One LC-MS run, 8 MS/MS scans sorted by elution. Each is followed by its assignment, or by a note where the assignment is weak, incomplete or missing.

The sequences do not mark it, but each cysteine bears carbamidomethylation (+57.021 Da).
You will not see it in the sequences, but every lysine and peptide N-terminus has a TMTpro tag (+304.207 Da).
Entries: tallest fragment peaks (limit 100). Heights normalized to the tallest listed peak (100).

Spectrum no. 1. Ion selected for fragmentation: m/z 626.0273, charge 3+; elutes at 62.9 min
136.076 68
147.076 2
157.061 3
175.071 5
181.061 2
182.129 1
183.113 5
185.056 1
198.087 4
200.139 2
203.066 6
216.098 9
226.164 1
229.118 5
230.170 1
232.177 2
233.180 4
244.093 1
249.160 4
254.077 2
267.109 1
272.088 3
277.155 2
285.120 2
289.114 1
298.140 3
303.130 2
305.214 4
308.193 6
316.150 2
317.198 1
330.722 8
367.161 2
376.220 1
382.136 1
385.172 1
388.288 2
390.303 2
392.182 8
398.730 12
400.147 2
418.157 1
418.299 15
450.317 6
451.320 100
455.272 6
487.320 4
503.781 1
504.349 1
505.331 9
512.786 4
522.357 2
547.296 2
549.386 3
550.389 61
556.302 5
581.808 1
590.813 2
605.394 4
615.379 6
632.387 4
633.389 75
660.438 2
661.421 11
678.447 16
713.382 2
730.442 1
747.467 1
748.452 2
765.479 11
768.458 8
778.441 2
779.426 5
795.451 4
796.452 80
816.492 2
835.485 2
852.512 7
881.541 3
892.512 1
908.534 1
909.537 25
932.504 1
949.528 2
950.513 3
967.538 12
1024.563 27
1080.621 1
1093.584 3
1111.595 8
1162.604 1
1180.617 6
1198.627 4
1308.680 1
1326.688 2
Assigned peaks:
  451.320 y1 +K
  226.164 y1^2
  550.389 y2 +V
  678.447 y3 +Q
  765.479 y4 +S
  852.512 y5 +S
  967.538 y6 +D
  1080.621 y7 +L
  418.299 b1 +L
  505.331 b2 +S
  633.389 b3 +Q
  796.452 b4 +Y
  909.537 b5 +L
  1024.563 b6 +D
  1111.595 b7 +S
  1198.627 b8 +S
  1326.688 b9 +Q
  660.438 y3-18
  661.421 y3-17
  747.467 y4-18
  748.452 y4-17
  835.485 y5-17
  949.528 y6-18
  950.513 y6-17
  487.320 b2-18
  615.379 b3-18
  778.441 b4-18
  779.426 b4-17
  892.512 b5-17
  1093.584 b7-18
  1180.617 b8-18
  1308.680 b9-18
  390.303 a1
  605.394 a3
  768.458 a4
  881.541 a5
  147.076 internal SS-28
  157.061 internal SS-18
  175.071 internal SS
  185.056 internal DS-18
  198.087 internal SQ-18
  203.066 internal DS
  216.098 internal SQ
  229.118 internal LD
  249.160 internal YL-28
  277.155 internal YL
  285.120 internal SSQ-18
  298.140 internal LDS-18
  303.130 internal SSQ
  316.150 internal LDS
  392.182 internal YLD
  418.157 internal DSSQ
  136.076 immonium Y
  305.214 cleaved tag
Proposed peptide: LSQYLDSSQVK - 99%
Taxon: Mus musculus
Precursor neutral mass: 1875.060 Da

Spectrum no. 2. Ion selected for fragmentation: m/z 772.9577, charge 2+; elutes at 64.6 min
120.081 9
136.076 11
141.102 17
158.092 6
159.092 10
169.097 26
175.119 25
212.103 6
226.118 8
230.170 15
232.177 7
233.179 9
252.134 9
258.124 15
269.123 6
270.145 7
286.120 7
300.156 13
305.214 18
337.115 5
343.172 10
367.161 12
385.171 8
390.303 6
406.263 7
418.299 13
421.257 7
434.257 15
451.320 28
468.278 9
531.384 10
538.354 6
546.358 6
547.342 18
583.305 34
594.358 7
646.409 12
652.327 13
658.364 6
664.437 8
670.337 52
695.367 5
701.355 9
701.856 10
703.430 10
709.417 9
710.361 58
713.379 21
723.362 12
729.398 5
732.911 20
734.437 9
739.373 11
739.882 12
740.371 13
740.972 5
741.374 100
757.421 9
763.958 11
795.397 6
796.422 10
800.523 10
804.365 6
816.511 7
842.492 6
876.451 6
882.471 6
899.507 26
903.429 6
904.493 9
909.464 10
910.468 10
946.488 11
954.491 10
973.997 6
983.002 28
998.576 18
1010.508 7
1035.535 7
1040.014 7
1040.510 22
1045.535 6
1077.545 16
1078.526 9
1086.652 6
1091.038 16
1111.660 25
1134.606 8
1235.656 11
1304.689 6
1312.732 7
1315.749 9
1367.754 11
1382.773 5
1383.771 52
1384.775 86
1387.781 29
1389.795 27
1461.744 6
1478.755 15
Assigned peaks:
  175.119 y1 +R
  658.364 y6
  729.398 y7 +A
  842.492 y8 +L
  899.507 y9 +G
  998.576 y10 +V
  1111.660 y11 +L
  434.257 b1 +E
  547.342 b2 +L
  646.409 b3 +V
  703.430 b4 +G
  816.511 b5 +L
  1086.652 b8 +AQA
  158.092 y1-17
  343.172 y3-17
  406.263 a1
  763.958 precursor-18^2
  305.214 cleaved tag
Proposed peptide: ELVGLAQAVNAR - 99%
Taxon: Mus musculus
Precursor neutral mass: 1543.901 Da

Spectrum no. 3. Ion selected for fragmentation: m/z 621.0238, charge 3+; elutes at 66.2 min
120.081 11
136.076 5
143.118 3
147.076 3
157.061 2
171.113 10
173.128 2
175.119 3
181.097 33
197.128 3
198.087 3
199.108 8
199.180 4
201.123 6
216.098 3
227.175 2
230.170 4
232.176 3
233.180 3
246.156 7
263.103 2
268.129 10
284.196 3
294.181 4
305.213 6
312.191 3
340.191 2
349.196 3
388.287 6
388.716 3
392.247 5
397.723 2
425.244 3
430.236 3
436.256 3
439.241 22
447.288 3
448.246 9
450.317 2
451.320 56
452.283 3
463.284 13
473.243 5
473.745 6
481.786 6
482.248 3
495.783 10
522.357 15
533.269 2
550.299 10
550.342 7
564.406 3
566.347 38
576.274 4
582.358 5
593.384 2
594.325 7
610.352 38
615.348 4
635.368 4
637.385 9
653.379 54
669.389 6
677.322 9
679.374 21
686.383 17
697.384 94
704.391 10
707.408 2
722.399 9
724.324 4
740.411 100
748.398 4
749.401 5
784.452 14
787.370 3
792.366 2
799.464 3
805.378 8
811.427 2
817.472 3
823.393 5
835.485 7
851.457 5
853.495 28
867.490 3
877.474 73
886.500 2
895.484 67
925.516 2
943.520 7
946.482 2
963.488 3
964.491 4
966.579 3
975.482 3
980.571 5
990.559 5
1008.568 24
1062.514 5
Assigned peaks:
  451.320 y1 +K
  566.347 y2 +D
  653.379 y3 +S
  740.411 y4 +S
  853.495 y5 +L
  966.579 y6 +I
  392.247 b1 +S
  463.284 b2 +A
  610.352 b3 +F
  697.384 b4 +S
  895.484 b6 +PT
  1008.568 b7 +I
  635.368 y3-18
  722.399 y4-18
  835.485 y5-18
  679.374 b4-18
  877.474 b6-18
  990.559 b7-18
  582.358 a3
  669.389 a4
  867.490 a6
  980.571 a7
  615.348 precursor-17^3
  171.113 internal PT-28
  173.128 internal LS-28
  181.097 internal PT-18
  199.108 internal PT
  199.180 internal IL-28
  201.123 internal LS
  227.175 internal IL
  294.181 internal PTI-18
  312.191 internal PTI
  120.081 immonium F
  305.213 cleaved tag
Proposed peptide: SAFSPTILSSDK - 99%
Taxon: Mus musculus
Precursor neutral mass: 1860.050 Da

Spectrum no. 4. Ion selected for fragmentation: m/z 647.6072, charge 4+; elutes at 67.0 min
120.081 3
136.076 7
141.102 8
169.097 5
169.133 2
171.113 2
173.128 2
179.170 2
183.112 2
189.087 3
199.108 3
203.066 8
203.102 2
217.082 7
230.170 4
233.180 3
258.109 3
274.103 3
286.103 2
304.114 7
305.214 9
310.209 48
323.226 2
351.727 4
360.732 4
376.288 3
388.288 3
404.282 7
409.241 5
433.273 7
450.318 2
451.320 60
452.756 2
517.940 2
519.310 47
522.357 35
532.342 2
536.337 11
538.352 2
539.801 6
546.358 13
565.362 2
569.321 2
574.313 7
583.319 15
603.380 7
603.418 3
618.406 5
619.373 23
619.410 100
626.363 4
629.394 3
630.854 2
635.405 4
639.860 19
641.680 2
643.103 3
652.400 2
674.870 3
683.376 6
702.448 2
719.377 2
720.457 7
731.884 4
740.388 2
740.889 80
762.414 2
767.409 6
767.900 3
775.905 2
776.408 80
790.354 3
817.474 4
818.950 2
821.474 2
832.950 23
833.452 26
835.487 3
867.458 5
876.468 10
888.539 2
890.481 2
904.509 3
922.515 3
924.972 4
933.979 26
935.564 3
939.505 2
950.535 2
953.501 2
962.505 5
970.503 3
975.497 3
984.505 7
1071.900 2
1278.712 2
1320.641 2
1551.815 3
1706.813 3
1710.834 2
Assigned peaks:
  451.320 y1 +K
  522.357 y2 +A
  619.410 y3 +P
  310.209 y3^2
  720.457 y4 +T
  360.732 y4^2
  835.487 y5 +D
  922.515 y6 +S
  950.535 b6
  539.801 b7^2 +Q
  583.319 b8^2 +S
  1278.712 b9 +L
  639.860 b9^2
  683.376 b10^2 +S
  740.889 b11^2 +D
  1551.815 b12 +A
  776.408 b12^2
  832.950 b13^2 +L
  876.468 b14^2 +S
  933.979 b15^2 +D
  984.505 b16^2 +T
  702.448 y4-18
  351.727 y4-18^2
  817.474 y5-18
  409.241 y5-18^2
  904.509 y6-18
  452.756 y6-18^2
  574.313 b8-18^2
  630.854 b9-18^2
  731.884 b11-18^2
  767.409 b12-18^2
  767.900 b12-17^2
  867.458 b14-18^2
  924.972 b15-18^2
  975.497 b16-18^2
  643.103 precursor-17^4
  141.102 internal PA-28
  169.097 internal PA
  171.113 internal TP-28
  189.087 internal DT-28
  199.108 internal TP
  203.066 internal SD
  217.082 internal DT
  274.103 internal SDA
  286.103 internal SDT-18
  304.114 internal SDT
  120.081 immonium F
  305.214 cleaved tag
  833.452 b13^2 iso1
Proposed peptide: TRPGSFQSLSDALSDTPAK via the M+1 peak - 99%
Taxon: Mus musculus
Precursor neutral mass: 2586.400 Da (M+1 peak)

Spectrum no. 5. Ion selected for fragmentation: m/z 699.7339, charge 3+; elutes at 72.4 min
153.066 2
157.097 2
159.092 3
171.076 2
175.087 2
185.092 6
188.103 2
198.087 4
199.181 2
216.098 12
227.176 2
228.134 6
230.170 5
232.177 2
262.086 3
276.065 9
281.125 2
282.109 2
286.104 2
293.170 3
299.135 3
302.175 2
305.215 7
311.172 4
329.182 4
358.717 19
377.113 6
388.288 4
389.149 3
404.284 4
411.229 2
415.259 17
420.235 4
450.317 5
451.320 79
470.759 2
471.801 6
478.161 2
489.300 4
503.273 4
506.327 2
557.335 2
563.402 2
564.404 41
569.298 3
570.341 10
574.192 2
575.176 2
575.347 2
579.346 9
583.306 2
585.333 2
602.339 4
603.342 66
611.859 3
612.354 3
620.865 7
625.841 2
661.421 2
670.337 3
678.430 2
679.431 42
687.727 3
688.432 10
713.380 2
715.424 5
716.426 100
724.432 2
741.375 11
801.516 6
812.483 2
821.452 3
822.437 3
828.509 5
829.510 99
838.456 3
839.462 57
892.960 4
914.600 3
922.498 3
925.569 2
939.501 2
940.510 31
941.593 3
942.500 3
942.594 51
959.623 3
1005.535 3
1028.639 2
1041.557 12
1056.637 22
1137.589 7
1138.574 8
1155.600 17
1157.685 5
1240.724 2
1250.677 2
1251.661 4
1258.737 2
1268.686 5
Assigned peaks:
  451.320 y1 +K
  564.404 y2 +L
  679.431 y3 +D
  839.462 y4 +C
  420.235 y4^2
  940.510 y5 +T
  470.759 y5^2
  1041.557 y6 +T
  1155.600 y7 +N
  1268.686 y8 +L
  489.300 b2 +PS
  603.342 b3 +N
  716.426 b4 +L
  829.510 b5 +L
  942.594 b6 +L
  1056.637 b7 +N
  1157.685 b8 +T
  1258.737 b9 +T
  661.421 y3-18
  821.452 y4-18
  822.437 y4-17
  411.229 y4-18^2
  922.498 y5-18
  1137.589 y7-18
  1138.574 y7-17
  569.298 y7-18^2
  1250.677 y8-18
  1251.661 y8-17
  625.841 y8-18^2
  585.333 b3-18
  812.483 b5-17
  925.569 b6-17
  1240.724 b9-18
  575.347 a3
  688.432 a4
  801.516 a5
  914.600 a6
  1028.639 a7
  188.103 internal NT-28
  198.087 internal NT-18
  199.181 internal LL-28
  216.098 internal NT
  227.176 internal LL
  228.134 internal NL
  262.086 internal TC
  276.065 internal CD
  311.172 internal LNT-18
  329.182 internal LNT
  377.113 internal TCD
  389.149 internal CDL
  478.161 internal TTCD
  305.215 cleaved tag
Proposed peptide: PSNLLLNTTCDLK - 80% / PSNLLINTTCDLK - 15%
The sequence fits with Ile and with Leu.
Precursor neutral mass: 2096.180 Da

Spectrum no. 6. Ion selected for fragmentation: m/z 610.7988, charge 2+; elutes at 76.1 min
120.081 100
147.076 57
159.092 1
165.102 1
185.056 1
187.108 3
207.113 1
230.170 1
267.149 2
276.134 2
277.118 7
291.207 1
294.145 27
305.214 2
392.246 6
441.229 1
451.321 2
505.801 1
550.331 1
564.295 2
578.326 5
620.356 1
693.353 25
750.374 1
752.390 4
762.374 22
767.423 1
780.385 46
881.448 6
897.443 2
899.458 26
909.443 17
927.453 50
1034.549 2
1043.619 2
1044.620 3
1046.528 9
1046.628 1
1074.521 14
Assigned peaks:
  147.076 y1 +Q
  294.145 y2 +F
  392.246 b1 +S
  578.326 b2 +W
  693.353 b3 +D
  780.385 b4 +S
  927.453 b5 +F
  1074.521 b6 +F
  276.134 y2-18
  277.118 y2-17
  762.374 b4-18
  909.443 b5-18
  550.331 a2
  752.390 a4
  899.458 a5
  1046.528 a6
  120.081 immonium F
  159.092 immonium W
  305.214 cleaved tag
Proposed peptide: SWDSFFQ - 99%
Taxon: Mus musculus
Precursor neutral mass: 1219.583 Da

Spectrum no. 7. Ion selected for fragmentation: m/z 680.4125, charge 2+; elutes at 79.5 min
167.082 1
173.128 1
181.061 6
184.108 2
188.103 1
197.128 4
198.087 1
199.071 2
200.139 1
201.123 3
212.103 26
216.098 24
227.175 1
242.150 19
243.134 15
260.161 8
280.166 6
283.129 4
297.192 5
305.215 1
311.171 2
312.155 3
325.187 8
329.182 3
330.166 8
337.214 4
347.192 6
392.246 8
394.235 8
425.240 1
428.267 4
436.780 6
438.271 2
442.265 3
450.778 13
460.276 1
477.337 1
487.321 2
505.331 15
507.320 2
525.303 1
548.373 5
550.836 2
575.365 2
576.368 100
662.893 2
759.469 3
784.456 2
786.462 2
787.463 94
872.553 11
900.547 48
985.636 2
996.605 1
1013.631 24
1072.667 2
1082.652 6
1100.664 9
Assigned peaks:
  260.161 y2 +QL
  347.192 y3 +S
  460.276 y4 +L
  784.456 y7 +PNI
  392.246 b1 +S
  505.331 b2 +L
  576.368 b3 +A
  787.463 b5 +PN
  900.547 b6 +I
  1013.631 b7 +L
  1100.664 b8 +S
  242.150 y2-18
  243.134 y2-17
  329.182 y3-18
  330.166 y3-17
  442.265 y4-18
  487.321 b2-18
  996.605 b7-17
  1082.652 b8-18
  477.337 a2
  548.373 a3
  759.469 a5
  872.553 a6
  985.636 a7
  1072.667 a8
  173.128 internal LS-28
  184.108 internal PN-28
  188.103 internal SQ-28
  198.087 internal SQ-18
  201.123 internal LS
  212.103 internal PN
  216.098 internal SQ
  227.175 internal IL
  325.187 internal PNI
  438.271 internal PNIL
  525.303 internal PNILS
  305.215 cleaved tag
Proposed peptide: SLAPNILSQL - 99%
Taxon: Mus musculus
Precursor neutral mass: 1358.810 Da

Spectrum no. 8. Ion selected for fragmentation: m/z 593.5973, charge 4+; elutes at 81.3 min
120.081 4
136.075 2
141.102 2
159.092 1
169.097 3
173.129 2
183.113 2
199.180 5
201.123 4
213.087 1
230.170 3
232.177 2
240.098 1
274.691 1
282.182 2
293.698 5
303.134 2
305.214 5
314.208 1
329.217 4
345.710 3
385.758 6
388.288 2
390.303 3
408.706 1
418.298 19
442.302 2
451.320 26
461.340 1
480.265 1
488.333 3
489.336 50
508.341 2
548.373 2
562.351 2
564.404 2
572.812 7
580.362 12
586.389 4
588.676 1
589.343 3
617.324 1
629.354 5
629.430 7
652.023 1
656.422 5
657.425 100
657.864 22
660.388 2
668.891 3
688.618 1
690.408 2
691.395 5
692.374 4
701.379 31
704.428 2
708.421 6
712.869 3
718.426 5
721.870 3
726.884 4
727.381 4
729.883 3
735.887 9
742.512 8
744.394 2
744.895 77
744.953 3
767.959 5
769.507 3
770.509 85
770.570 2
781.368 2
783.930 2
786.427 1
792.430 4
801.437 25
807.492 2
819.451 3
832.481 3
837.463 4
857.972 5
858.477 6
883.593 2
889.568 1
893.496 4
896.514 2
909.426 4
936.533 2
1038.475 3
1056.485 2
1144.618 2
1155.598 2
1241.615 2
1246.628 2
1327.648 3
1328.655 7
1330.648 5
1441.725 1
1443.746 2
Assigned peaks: none made
Proposed peptide: no peptide assigned
Precursor neutral mass: 2370.360 Da

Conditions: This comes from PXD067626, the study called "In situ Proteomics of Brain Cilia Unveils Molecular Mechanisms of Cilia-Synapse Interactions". The biological source of the sample is Mus musculus. Enzymatic digestion was performed using trypsin. Peptides were fragmented with HCD.